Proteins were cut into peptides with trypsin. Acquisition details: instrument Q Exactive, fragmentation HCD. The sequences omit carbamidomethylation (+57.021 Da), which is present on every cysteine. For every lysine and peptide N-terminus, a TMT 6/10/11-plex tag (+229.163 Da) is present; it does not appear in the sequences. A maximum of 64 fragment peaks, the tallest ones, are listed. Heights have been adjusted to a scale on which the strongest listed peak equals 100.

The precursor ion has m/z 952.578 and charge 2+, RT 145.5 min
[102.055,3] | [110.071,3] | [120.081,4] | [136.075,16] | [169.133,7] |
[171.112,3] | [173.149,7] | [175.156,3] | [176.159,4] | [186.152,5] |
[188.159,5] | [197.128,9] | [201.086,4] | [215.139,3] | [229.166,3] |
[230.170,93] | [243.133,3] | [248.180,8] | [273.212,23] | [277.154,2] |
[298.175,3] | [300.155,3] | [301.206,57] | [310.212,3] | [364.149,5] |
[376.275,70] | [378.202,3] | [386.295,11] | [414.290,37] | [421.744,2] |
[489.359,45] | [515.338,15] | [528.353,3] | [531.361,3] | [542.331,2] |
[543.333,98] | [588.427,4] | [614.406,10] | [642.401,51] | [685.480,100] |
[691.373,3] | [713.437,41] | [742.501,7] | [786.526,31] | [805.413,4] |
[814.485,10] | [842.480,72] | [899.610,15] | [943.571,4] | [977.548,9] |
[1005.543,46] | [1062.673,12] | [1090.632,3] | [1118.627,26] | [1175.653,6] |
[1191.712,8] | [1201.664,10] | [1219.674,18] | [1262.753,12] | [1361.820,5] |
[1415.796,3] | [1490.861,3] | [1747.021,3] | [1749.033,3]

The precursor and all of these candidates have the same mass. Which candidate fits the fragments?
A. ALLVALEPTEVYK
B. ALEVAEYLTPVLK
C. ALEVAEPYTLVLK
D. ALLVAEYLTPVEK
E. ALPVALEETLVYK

The answer is ALEVAEYLTPVLK, option B.

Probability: 99%
Annotation:
376.275  y1
489.359  y2
588.427  y3
685.480  y4
786.526  y5
899.610  y6
1062.673  y7
1191.712  y8
1262.753  y9
1361.820  y10
1490.861  y11
301.206  b1
414.290  b2
543.333  b3
642.401  b4
713.437  b5
842.480  b6
1005.543  b7
1118.627  b8
1219.674  b9
1415.796  b11
1201.664  b9-H2O
273.212  a1
386.295  a2
515.338  a3
614.406  a4
814.485  a6
977.548  a7
1090.632  a8
943.571  p-H2O 2+
169.133  internal PV-CO
171.112  internal VA
197.128  internal PV
201.086  internal AE
215.139  internal LT
243.133  internal LE
277.154  internal YL
298.175  internal TPV
300.155  internal EVA
310.212  internal PVL
364.149  internal AEY
378.202  internal YLT
102.055  immonium E
136.075  immonium Y
230.170  cleaved tag